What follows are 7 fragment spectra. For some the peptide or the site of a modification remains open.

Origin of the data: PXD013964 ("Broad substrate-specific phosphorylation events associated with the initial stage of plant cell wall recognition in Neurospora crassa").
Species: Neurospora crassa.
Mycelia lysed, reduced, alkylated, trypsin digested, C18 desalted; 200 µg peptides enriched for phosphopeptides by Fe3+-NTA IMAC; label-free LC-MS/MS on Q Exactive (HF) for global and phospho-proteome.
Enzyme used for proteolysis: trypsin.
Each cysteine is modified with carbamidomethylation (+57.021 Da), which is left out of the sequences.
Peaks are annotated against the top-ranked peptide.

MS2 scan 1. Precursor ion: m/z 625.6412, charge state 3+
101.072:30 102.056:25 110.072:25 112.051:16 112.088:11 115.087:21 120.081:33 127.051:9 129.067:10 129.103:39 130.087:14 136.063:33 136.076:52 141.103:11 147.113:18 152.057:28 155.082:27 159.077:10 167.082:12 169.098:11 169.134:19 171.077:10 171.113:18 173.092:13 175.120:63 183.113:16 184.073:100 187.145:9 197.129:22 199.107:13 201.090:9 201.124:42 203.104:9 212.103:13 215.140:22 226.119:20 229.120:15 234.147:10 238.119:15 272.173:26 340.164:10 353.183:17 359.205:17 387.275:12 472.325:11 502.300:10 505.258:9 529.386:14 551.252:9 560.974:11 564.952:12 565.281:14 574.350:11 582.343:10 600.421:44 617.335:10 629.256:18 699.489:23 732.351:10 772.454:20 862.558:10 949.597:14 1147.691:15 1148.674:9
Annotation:
| m/z | ion |
|---|---|
| 147.113 | y1 +K |
| 529.386 | y4 +LLR |
| 600.421 | y5 +A |
| 699.489 | y6 +V |
| 862.558 | y7 +Y |
| 949.597 | y8 +S |
| 1147.691 | y10 +PT |
| 574.350 | y10++ |
| 129.103 | y1-H2O |
| 130.087 | y1-NH3 |
| 127.051 | b2-H3PO4 |
| 184.073 | b3-H3PO4 |
| 629.256 | b7-H3PO4 |
| 101.072 | imm. Q |
| 112.088 | imm. R-NH3 |
| 136.076 | imm. Y |
Top hit: S(ph)GGTTDQPTSYVALLRK picked at isotope +1
Probability correct: 90%
Runners-up: SGGT(ph)TDQPTSYVALLRK picked at isotope +1, probability 5%; SGGTT(ph)DQPTSYVALLRK picked at isotope +1, probability 5%
Localization is not certain.
Elemental formula: C77H129N22O30P
Monoisotopic mass: 1872.8983 Da
Residues whose order the peaks leave open: S1-Q7, P8-T9, L14-R16

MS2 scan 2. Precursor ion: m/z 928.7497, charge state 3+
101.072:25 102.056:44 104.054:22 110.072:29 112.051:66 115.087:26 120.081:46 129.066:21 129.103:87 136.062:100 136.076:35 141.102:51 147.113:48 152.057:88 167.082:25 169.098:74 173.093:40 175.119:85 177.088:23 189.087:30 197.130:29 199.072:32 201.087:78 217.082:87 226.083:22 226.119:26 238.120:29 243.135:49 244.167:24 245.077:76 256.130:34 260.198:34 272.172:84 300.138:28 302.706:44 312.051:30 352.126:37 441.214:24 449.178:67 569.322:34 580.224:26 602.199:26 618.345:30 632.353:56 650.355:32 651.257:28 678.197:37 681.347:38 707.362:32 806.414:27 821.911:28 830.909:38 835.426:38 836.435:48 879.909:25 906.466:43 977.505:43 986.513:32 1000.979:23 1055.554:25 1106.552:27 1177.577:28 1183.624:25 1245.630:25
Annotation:
| m/z | ion |
|---|---|
| 175.119 | y1 +R |
| 650.355 | y6 |
| 835.426 | y8 +NA |
| 906.466 | y9 +A |
| 977.505 | y10 +A |
| 1106.552 | y11 +E |
| 1177.577 | y12 +A |
| 651.257 | b12++ |
| 441.214 | b5-H3PO4 |
| 569.322 | b6-H3PO4 |
| 102.056 | imm. E |
| 120.081 | imm. F |
| 836.435 | y8 13C |
Top hit: S(ph)GRASKPST(ph)PATGTFAEAANATTTTAR picked at isotope +1
Probability correct: 30%
Runners-up: SGRAS(ph)KPST(ph)PATGTFAEAANATTTTAR picked at isotope +1, probability 15%; S(ph)GRASKPS(ph)TPATGTFAEAANATTTTAR picked at isotope +1, probability 15%; S(ph)GRASKPSTPAT(ph)GTFAEAANATTTTAR picked at isotope +1, probability 5%; other, probability 35%
Localization is not certain.

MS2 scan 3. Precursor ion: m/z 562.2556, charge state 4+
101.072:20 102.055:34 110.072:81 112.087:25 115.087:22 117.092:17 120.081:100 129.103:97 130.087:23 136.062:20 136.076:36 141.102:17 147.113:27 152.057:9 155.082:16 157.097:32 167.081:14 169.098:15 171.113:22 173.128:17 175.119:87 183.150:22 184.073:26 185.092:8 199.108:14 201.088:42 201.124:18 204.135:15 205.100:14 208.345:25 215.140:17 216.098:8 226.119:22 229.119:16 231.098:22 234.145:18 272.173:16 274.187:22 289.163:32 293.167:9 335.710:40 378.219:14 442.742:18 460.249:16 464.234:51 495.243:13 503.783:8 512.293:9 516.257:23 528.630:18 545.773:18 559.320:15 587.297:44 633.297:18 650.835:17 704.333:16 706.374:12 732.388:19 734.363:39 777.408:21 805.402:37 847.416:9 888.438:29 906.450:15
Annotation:
| m/z | ion |
|---|---|
| 175.119 | y1 +R |
| 732.388 | y6 |
| 847.416 | y7 +D |
| 545.773 | y9++ +DK |
| 587.297 | y5-NH3 |
| 205.100 | a2 |
| 101.072 | imm. Q |
| 112.087 | imm. R-NH3 |
Top hit: TMSDKTS(ph)NPLDKDQMQGLR picked at isotope +1
Probability correct: 25%
Runners-up: TMS(ph)DKTSNPLDKDQMQGLR picked at isotope +1, probability 20%; TMSDKT(ph)SNPLDKDQMQGLR picked at isotope +1, probability 15%; T(ph)MSDKTSNPLDKDQMQGLR picked at isotope +1, probability 10%; other, probability 30%
Localization is not certain.

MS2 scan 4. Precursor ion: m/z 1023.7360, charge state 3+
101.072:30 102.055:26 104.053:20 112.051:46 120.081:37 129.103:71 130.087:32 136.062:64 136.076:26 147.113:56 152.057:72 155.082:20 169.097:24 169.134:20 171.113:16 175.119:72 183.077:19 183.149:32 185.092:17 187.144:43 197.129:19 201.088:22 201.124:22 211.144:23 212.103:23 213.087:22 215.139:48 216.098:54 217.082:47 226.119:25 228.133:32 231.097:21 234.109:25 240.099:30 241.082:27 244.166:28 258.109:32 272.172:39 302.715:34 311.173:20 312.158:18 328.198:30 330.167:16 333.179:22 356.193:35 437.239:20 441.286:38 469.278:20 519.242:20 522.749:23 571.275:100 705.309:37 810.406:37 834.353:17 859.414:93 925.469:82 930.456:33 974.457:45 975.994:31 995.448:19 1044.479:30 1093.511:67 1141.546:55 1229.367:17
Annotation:
| m/z | ion |
|---|---|
| 147.113 | y1 +K |
| 333.179 | y3 +AD |
| 519.242 | y5 +GE |
| 705.309 | y7 +GE |
| 834.353 | y8 +E |
| 1044.479 | y10 +PL |
| 522.749 | y10++ |
| 1141.546 | y11 +P |
| 571.275 | y11++ |
| 171.113 | b2 +LG |
| 228.133 | b3 +G |
| 356.193 | b5 +AG |
| 469.278 | b6 +L |
| 129.103 | y1-H2O |
| 130.087 | y1-NH3 |
| 328.198 | a5 |
| 441.286 | a6 |
| 212.103 | internal PGG |
| 240.099 | internal GEA-H2O |
| 258.109 | internal GEA |
| 437.239 | internal PPLE |
| 102.055 | imm. E |
| 104.053 | imm. M |
Top hit: LGGAGLPGGDDEEDS(ph)DDDMPPLEGEGEADK picked at isotope +2
Probability correct: 90%
Elemental formula: C120H184N31O59PS
Monoisotopic mass: 3066.1809 Da
Residues whose order the peaks leave open: L1-G2, A4-G5, P7-M19, P21-L22, G24-E25, G26-E27, A28-D29

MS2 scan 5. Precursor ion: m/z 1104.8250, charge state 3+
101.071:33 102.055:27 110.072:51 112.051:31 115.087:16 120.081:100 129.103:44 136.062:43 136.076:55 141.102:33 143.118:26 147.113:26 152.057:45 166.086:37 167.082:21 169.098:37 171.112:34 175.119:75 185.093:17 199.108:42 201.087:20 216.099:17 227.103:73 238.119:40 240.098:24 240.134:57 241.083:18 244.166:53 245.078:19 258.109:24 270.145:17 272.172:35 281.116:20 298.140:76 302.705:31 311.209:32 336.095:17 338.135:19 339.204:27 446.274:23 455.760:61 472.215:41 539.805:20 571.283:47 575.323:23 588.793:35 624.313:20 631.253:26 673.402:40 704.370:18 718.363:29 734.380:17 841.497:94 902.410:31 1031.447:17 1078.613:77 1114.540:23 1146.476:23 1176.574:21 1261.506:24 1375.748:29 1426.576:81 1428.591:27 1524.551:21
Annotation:
| m/z | ion |
|---|---|
| 175.119 | y1 +R |
| 446.274 | y4 +SAL |
| 673.402 | y7 +GGI |
| 841.497 | y9 +PA |
| 1176.574 | y12 +PAS(ph) |
| 588.793 | y12++ |
| 624.313 | y13++ +A |
| 171.112 | b2 +GL |
| 455.760 | y10-H3PO4++ |
| 1078.613 | y12-H3PO4 |
| 539.805 | y12-H3PO4++ |
| 575.323 | y13-H3PO4++ |
| 1375.748 | y15-H3PO4 |
| 704.370 | b7-H2O |
| 143.118 | a2 |
| 216.099 | internal TGG |
| 240.134 | internal APA |
| 298.140 | internal PEA |
| 336.095 | internal PAS(ph) |
| 101.071 | imm. Q |
| 102.055 | imm. E |
| 110.072 | imm. H |
| 136.076 | imm. Y |
Top hit: GLELHATGGS(ph)ASQEQYEPEAPAS(ph)PAGGISALR picked at isotope +1
Probability correct: 35%
Runners-up: GLELHAT(ph)GGSASQEQYEPEAPAS(ph)PAGGISALR picked at isotope +1, probability 25%; GLELHATGGSAS(ph)QEQYEPEAPAS(ph)PAGGISALR picked at isotope +1, probability 25%; other, probability 15%
Localization is not certain.

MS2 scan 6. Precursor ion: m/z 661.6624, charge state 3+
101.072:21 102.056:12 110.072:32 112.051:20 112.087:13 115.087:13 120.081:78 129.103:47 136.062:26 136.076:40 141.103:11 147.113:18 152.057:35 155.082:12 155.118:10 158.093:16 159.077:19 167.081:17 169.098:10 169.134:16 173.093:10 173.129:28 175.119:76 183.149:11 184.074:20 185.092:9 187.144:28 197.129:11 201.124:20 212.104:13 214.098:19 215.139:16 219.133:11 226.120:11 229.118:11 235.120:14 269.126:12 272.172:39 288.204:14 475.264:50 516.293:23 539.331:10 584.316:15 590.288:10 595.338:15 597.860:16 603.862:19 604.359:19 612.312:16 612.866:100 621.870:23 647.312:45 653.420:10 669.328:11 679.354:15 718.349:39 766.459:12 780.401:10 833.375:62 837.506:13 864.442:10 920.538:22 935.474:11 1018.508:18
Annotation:
| m/z | ion |
|---|---|
| 175.119 | y1 +R |
| 475.264 | y4 +SNV |
| 590.288 | y5 +D |
| 647.312 | y6 +G |
| 718.349 | y7 +A |
| 833.375 | y8 +D |
| 864.442 | b8 |
| 935.474 | b9 +A |
| 158.093 | y1-NH3 |
| 539.331 | b5-H3PO4 |
| 766.459 | b8-H3PO4 |
| 1018.508 | b10-H2O |
| 112.087 | imm. R-NH3 |
Top hit: LRVS(ph)TIGGATIDAGDSNVR picked at isotope +1
Probability correct: 60%
Runners-up: LRVST(ph)IGGATIDAGDSNVR picked at isotope +1, probability 40%
Localization is not certain.

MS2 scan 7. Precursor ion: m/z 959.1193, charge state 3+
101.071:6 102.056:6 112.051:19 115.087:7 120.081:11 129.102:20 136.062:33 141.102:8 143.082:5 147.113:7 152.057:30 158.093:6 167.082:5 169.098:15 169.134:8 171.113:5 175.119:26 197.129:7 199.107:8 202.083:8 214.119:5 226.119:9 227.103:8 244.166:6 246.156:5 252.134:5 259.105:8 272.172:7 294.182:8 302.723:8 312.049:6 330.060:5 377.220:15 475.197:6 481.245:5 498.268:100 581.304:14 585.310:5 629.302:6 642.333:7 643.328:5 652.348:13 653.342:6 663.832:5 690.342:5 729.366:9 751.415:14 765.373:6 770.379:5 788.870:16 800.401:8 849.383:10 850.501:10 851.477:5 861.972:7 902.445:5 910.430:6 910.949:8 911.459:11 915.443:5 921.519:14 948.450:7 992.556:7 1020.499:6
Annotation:
| m/z | ion |
|---|---|
| 175.119 | y1 +R |
| 498.268 | y4 +PPE |
| 849.383 | y7 +VAT(ph) |
| 948.450 | y8 +V |
| 202.083 | b2 +SN |
| 259.105 | b3 +G |
| 158.093 | y1-NH3 |
| 481.245 | y4-NH3 |
| 581.304 | y5-H3PO4 |
| 652.348 | y6-H3PO4 |
| 751.415 | y7-H3PO4 |
| 921.519 | y9-H3PO4 |
| 992.556 | y10-H3PO4 |
| 643.328 | y13-H2O++ |
| 729.366 | y15-H3PO4++ |
| 214.119 | internal AAA |
| 226.119 | internal GPA |
| 294.182 | internal PPV |
| 102.056 | imm. E |
Top hit: SNGEPPVTPTKGGPAT(ph)AAAAAVVAT(ph)PPER picked at isotope +1
Probability correct: 40%
Runners-up: SNGEPPVT(ph)PTKGGPATAAAAAVVAT(ph)PPER picked at isotope +1, probability 35%; SNGEPPVTPT(ph)KGGPATAAAAAVVAT(ph)PPER picked at isotope +1, probability 10%
Localization is not certain.